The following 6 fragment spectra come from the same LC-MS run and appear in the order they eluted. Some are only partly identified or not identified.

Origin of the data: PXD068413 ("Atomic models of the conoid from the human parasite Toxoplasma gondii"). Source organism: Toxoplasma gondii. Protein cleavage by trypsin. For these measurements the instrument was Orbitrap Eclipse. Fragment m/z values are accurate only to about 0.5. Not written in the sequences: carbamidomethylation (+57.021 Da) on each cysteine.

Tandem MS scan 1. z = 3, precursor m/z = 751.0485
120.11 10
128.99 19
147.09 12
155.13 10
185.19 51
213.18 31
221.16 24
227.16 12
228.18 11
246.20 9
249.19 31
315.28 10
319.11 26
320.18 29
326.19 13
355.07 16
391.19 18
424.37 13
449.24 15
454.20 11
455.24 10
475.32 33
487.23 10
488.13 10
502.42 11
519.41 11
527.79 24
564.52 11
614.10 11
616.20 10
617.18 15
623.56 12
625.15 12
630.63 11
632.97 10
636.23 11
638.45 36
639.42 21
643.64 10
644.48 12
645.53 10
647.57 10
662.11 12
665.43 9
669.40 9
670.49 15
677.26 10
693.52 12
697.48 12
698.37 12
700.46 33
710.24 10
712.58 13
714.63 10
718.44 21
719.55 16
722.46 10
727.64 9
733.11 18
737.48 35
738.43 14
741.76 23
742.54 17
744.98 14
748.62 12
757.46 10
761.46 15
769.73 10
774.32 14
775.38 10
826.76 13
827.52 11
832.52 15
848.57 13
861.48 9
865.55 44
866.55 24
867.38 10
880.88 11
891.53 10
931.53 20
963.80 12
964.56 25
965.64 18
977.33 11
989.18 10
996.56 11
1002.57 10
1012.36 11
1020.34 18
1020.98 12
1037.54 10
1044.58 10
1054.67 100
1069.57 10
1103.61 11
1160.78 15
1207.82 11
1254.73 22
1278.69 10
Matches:
1) IVIKENEM[+15.9949]AGN[+0.9840]AVQVYGVGDK, probability 0.85
Formula: C97H159N25O34S
Bond coverage: 12 of 20
Precursor neutral mass: 2250.124 Da
Fragment annotation: 147.09 -> y1+, 475.32 -> y5+, 638.45 -> y6+, 737.48 -> y7+, 865.55 -> y8+, 964.56 -> y9+, 1278.69 -> y13+, 963.80 -> y18++, 1020.34 -> y19++, 1069.57 -> y20++, 213.18 -> b2+, 697.48 -> b6+, 1044.58 -> b9+, 644.48 -> b12++, 185.19 -> a2+, 738.43 -> y7+ 13C, 866.55 -> y8+ 13C, 965.64 -> y9+ 13C

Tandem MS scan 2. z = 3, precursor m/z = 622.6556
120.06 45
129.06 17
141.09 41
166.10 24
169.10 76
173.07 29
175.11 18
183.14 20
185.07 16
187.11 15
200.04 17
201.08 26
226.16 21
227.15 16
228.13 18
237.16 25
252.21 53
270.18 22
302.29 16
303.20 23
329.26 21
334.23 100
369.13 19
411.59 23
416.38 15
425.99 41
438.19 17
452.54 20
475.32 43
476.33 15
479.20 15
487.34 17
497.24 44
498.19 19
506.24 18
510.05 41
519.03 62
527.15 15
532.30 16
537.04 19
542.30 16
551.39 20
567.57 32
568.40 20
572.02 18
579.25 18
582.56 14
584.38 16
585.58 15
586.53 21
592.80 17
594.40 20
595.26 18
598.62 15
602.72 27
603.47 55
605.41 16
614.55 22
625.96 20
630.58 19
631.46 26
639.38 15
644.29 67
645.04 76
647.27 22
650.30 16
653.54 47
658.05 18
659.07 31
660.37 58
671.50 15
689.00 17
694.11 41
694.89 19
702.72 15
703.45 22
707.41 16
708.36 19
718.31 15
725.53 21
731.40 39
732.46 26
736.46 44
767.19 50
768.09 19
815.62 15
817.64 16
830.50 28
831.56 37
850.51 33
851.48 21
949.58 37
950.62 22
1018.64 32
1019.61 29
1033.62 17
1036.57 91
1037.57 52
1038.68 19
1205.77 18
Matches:
1) RHLVDN[+0.9840]NVSPATVQPAF, probability 0.85
2) RHLVDNN[+0.9840]VSPATVQPAF, probability 0.15
The peaks do not settle the modification site.
Formula: C82H128N24O26
Bond coverage: 9 of 16
Precursor neutral mass: 1864.945 Da
Fragment annotation, taking the likeliest candidate: 166.10 -> y1+, 237.16 -> y2+, 334.23 -> y3+, 830.50 -> y8+, 736.46 -> b6+, 850.51 -> b7+, 425.99 -> b7++, 949.58 -> b8+, 475.32 -> b8++, 1036.57 -> b9+, 519.03 -> b9++, 567.57 -> b10++, 653.54 -> b12++, 767.19 -> b14++, 815.62 -> b15++, 694.11 -> b13-H2O++, 120.06 -> immonium F, 851.48 -> b7+ 13C, 950.62 -> b8+ 13C, 1037.57 -> b9+ 13C

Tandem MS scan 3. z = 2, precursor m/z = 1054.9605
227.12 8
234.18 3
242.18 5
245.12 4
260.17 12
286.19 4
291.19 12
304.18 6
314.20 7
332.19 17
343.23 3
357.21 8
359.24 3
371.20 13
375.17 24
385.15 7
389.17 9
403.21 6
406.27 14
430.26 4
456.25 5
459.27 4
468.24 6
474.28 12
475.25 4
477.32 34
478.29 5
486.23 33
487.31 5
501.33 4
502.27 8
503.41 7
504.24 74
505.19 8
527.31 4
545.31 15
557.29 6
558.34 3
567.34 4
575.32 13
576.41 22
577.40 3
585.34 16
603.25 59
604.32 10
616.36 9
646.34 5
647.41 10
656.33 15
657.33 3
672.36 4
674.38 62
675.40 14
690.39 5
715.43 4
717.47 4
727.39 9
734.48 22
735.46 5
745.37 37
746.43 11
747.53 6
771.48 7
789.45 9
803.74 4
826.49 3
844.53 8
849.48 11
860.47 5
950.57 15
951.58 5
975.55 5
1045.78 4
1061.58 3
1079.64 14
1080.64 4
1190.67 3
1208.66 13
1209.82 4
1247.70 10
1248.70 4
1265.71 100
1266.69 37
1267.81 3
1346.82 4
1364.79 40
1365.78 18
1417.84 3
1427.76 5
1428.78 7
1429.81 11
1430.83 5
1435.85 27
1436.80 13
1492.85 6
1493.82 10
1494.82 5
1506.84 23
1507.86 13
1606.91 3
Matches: unassigned
Precursor neutral mass: 2107.906 Da

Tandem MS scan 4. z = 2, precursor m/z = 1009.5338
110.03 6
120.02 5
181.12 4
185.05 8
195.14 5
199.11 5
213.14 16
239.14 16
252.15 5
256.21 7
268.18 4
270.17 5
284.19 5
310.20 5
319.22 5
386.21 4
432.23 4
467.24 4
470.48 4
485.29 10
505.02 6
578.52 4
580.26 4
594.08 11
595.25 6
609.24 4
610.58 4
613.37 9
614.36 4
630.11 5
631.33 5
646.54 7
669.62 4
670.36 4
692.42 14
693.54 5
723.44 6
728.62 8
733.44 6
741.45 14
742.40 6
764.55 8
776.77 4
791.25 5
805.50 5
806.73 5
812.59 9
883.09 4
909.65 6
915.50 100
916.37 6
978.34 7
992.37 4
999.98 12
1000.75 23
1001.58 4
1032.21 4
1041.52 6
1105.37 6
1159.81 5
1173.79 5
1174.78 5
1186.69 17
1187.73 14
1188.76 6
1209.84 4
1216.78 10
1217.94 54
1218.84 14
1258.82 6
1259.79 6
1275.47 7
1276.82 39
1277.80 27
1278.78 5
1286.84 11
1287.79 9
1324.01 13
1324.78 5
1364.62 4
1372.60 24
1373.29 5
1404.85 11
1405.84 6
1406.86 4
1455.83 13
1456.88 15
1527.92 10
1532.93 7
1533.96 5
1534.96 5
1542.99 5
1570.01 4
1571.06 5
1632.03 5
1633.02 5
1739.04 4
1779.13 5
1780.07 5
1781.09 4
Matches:
1) HTFVQQPGSFLETLLSGR with an M+1 precursor, probability 0.85
Formula: C91H141N25O27
Bond coverage: 8 of 17
Precursor neutral mass: 2017.053 Da (M+1 peak)
Fragment annotation: 319.22 -> y3+, 432.23 -> y4+, 646.54 -> y6+, 1276.82 -> y12+, 1404.85 -> y13+, 1532.93 -> y14+, 1632.03 -> y15+, 1779.13 -> y16+, 239.14 -> b2+, 386.21 -> b3+, 485.29 -> b4+, 613.37 -> b5+, 741.45 -> b6+, 1258.82 -> y12-H2O+, 467.24 -> b4-H2O+, 723.44 -> b6-H2O+, 1455.83 -> b13-NH3+, 999.98 -> p-H2O++, 614.36 -> b5+ 13C, 742.40 -> b6+ 13C, 1277.80 -> y12+ 13C, 1405.84 -> y13+ 13C, 1456.88 -> b13-NH3+ 13C, 1533.96 -> y14+ 13C, 1633.02 -> y15+ 13C, 1780.07 -> y16+ 13C

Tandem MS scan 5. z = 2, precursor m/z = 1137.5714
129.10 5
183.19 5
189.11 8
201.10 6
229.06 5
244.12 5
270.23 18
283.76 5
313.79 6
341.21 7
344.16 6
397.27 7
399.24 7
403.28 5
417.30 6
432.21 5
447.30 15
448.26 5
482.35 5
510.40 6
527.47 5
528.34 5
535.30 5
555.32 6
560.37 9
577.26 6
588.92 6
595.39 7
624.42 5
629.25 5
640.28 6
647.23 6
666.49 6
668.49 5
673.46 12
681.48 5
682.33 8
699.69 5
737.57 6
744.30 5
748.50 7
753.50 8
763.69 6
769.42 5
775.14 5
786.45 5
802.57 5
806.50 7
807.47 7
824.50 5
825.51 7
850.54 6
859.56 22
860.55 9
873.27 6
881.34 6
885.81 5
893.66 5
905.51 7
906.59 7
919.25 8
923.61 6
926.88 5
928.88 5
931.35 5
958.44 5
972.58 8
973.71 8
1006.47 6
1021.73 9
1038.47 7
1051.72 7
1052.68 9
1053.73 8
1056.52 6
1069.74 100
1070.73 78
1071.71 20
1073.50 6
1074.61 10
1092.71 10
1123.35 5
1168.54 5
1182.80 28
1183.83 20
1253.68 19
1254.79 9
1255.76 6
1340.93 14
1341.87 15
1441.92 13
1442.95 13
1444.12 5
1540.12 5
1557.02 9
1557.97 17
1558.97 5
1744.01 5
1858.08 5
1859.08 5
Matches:
1) STVEN[+0.9840]GEDTSALPLGELLNSVK, probability 0.75
Precursor neutral mass: 2273.128 Da
Fragment annotation: 447.30 -> y4+, 560.37 -> y5+, 673.46 -> y6+, 802.57 -> y7+, 859.56 -> y8+, 972.58 -> y9+, 1069.74 -> y10+, 1182.80 -> y11+, 1253.68 -> y12+, 1340.93 -> y13+, 1441.92 -> y14+, 1557.02 -> y15+, 1858.08 -> y18+, 189.11 -> b2+, 417.30 -> b4+, 1092.71 -> b11+, 129.10 -> y1-H2O+, 1051.72 -> y10-H2O+, 1052.68 -> y10-NH3+, 270.23 -> b3-H2O+, 399.24 -> b4-H2O+, 1074.61 -> b11-H2O+, 448.26 -> y4+ 13C, 860.55 -> y8+ 13C, 1053.73 -> y10-NH3+ 13C, 1070.73 -> y10+ 13C, 1183.83 -> y11+ 13C, 1254.79 -> y12+ 13C, 1442.95 -> y14+ 13C, 1859.08 -> y18+ 13C

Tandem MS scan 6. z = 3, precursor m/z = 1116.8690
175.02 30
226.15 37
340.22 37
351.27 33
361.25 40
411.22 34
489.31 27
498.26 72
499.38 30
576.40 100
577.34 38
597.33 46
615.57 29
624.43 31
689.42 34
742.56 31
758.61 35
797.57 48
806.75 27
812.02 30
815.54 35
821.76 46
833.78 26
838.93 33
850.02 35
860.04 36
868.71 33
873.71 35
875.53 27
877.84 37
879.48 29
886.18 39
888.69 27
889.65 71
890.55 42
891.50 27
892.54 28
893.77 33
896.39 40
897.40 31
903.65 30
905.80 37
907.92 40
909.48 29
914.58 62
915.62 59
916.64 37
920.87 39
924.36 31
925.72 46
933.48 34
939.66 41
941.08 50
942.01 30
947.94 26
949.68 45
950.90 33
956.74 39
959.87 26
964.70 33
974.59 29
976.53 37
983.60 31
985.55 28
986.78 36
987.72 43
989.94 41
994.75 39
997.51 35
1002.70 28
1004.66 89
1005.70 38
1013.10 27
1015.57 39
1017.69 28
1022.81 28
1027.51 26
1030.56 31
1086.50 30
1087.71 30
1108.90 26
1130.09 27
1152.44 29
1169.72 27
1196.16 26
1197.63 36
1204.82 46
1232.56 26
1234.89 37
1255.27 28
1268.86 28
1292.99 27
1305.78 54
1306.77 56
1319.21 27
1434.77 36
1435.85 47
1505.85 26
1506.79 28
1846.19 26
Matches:
1) EPAAM[+15.9949]VEAVMATVWPQNAETTVDSLLSQGER with an M+2 precursor, probability 0.80
2) EPAAM[+15.9949]VEAVMATVWPQN[+0.9840]AETTVDSLLSQGER with an M+1 precursor, probability 0.10
Deamidation and a 13C precursor both add about 1 Da.
Precursor neutral mass: 3347.585 Da (M+2 peak)
Fragment annotation, taking the likeliest candidate: 361.25 -> y3+, 489.31 -> y4+, 576.40 -> y5+, 689.42 -> y6+, 889.65 -> y8+, 1004.66 -> y9+, 1204.82 -> y11+, 1305.78 -> y12+, 1434.77 -> y13+, 1505.85 -> y14+, 815.54 -> b8+, 914.58 -> b9+, 351.27 -> b4-H2O+, 1027.51 -> b10-H2O+, 1017.69 -> a10+, 577.34 -> y5+ 13C, 890.55 -> y8+ 13C, 1005.70 -> y9+ 13C, 1506.79 -> y14+ 13C